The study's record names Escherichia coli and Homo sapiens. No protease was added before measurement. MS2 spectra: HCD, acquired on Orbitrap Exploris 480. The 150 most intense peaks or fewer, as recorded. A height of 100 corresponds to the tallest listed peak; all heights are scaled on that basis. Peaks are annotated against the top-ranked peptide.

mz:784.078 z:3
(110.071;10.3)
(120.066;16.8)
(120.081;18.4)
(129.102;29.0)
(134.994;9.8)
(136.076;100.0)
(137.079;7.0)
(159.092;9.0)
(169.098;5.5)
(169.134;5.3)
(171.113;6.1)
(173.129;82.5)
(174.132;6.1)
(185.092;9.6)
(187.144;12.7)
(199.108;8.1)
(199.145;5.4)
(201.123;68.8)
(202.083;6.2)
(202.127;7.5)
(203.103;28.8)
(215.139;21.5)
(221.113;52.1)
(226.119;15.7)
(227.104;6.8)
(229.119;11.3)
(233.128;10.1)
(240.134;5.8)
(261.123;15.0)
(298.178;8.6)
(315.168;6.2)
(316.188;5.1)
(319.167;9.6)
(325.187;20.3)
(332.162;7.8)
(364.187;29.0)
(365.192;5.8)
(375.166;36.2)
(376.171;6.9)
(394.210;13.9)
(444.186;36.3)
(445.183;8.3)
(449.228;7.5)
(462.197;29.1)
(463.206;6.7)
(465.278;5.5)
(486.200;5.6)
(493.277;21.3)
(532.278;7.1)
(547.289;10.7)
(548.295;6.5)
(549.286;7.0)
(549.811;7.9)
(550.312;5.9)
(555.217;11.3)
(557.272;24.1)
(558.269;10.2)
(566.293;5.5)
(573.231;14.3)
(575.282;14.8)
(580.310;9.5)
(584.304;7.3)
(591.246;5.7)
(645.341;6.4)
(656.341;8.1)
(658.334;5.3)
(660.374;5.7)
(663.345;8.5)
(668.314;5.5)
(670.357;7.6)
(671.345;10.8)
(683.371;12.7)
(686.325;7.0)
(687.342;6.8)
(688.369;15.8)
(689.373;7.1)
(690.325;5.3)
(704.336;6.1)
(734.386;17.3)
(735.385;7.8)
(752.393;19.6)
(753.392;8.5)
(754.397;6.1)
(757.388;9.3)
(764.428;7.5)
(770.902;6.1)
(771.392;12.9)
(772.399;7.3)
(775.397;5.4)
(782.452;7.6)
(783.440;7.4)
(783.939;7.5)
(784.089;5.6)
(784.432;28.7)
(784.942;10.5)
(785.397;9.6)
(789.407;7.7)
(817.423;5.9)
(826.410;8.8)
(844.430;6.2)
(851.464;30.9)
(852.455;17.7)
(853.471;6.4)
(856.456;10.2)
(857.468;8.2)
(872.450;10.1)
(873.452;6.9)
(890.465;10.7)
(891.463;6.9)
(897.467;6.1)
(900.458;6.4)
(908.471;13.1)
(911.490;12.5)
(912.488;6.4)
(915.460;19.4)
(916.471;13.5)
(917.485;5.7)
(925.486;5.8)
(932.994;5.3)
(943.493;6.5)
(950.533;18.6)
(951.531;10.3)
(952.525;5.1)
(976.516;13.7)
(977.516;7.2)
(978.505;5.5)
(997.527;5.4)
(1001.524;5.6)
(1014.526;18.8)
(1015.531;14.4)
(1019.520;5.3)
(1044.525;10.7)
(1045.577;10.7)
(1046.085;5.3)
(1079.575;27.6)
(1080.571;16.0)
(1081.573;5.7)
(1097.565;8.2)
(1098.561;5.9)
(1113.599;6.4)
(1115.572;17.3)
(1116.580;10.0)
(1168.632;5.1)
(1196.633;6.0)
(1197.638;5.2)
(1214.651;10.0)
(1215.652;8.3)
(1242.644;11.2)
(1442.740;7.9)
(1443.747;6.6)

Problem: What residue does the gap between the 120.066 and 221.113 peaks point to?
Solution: The gap amounts to 101.047; the matching residue is threonine (T) at residue mass 101.048.

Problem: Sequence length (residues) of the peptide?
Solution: It contains 22 residues.

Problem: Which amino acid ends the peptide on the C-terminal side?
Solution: The residue is threonine (T).

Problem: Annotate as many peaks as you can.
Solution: y1 (120.07), y2 (221.11), y8 (908.47), b2 (201.12), b3 (364.19), b5 (532.28), b7 (757.39), b8 (856.46), b9 (943.49), b11 (1115.57), b12 (1214.65), b14 (1442.74), y2-H2O (203.10), y3-H2O (316.19), y8-H2O (890.47), b9-H2O (925.49), b11-H2O (1097.57), b12-H2O (1196.63), a2 (173.13), internal QVS (315.17), internal PQV (325.19), internal YPA (332.16), internal PYN (375.17), internal PAPQ (394.21), internal PYNS (462.20), internal PAPQV (493.28), internal PYNSI (575.28), internal PAPQVS (580.31), internal PQVSTA (584.30), internal PYNSIL (688.37), Imm-Y (136.08), Imm-Y 13C (137.08), a2 13C (174.13), b2 13C (202.13), b3 13C (365.19), internal PYN 13C (376.17), internal PYNSIL 13C (689.37), y8-H2O 13C (891.46), b11-H2O 13C (1098.56), b11 13C (1116.58), b12-H2O 13C (1197.64), b12 13C (1215.65), b14 13C (1443.75)

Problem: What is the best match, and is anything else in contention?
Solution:
#1 SIYPAPQVSTAVVEPYNSILTT (99%)

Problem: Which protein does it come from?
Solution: Tubulin alpha-1A chain (TUBA1A, Q71U36, Homo sapiens), residues 170 to 191; the same sequence is also encoded elsewhere (other genes: 3).

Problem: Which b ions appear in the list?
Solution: b2, b3, b5, b7, b8, b9, b11, b12 and b14.